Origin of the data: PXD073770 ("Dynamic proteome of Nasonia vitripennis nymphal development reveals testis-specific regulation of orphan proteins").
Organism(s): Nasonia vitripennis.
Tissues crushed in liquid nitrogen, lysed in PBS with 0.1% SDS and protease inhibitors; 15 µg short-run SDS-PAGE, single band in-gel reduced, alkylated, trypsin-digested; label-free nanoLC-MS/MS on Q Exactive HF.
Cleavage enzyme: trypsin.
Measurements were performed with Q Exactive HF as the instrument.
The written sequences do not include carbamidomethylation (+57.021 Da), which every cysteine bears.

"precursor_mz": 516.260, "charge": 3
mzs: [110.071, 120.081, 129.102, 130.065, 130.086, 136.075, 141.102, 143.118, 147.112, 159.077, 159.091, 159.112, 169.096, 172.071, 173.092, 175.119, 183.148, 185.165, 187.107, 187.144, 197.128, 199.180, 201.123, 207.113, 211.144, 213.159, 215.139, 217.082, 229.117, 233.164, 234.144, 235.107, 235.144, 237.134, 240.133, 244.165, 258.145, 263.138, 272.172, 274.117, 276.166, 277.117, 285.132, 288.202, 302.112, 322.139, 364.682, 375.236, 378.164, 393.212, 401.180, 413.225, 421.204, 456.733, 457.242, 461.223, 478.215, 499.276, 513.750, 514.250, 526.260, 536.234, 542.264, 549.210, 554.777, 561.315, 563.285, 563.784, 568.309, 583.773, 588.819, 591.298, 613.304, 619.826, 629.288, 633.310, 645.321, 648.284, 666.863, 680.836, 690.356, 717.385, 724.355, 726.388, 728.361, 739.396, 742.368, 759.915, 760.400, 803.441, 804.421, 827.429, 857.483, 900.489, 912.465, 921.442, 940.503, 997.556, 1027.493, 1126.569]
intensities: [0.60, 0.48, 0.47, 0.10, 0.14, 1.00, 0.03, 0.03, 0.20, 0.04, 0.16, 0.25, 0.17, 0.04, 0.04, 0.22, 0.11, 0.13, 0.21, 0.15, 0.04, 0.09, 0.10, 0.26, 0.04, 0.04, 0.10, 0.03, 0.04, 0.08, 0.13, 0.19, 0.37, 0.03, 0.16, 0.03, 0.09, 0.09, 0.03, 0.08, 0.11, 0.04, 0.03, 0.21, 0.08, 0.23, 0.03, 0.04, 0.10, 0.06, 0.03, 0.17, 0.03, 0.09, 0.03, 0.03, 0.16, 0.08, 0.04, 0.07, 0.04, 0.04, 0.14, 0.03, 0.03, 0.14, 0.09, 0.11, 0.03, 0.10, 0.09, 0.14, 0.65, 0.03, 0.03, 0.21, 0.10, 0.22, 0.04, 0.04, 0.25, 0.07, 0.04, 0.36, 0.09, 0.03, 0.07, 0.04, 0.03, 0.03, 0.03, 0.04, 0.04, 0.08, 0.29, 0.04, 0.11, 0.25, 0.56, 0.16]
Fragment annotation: 110.07 immonium H | 136.08 immonium Y | 159.08 internal SA | 159.09 immonium W | 159.11 a2 | 169.10 b2-H2O | 175.12 y1 | 187.11 b2 | 207.11 y3^2 | 235.11 internal AY | 235.14 internal YV-CO | 240.13 b3-H2O | 258.15 b3 | 263.14 internal YV | 274.12 internal DW-CO | 276.17 y2 | 302.11 internal DW | 322.14 internal SAY | 378.16 internal YVD | 393.21 a4 | 401.18 internal VDW | 413.23 y3 | 421.20 b4 | 456.73 y7^2 | 514.25 y8^2 | 542.26 y4 | 554.78 y9-H2O^2 | 563.78 y9^2 | 613.30 y5 | 645.32 y10^2 | 680.84 y11^2 | 724.36 y12^2 | 726.39 y6 | 912.47 y7 | 1027.49 y8 | 1126.57 y9
Shortlist: {"VSAYVDWIAEHTR": 0.99}
PTMs: none; Elemental formula: C70H103N19O21; Cleavages seen: 12 of 12; From protein: chymotrypsin (A0A7M7TDD7); Position in protein: 241-253; Species: Nasonia vitripennis; Observed mass: 1545.758 Da; Residues whose order the peaks leave open: none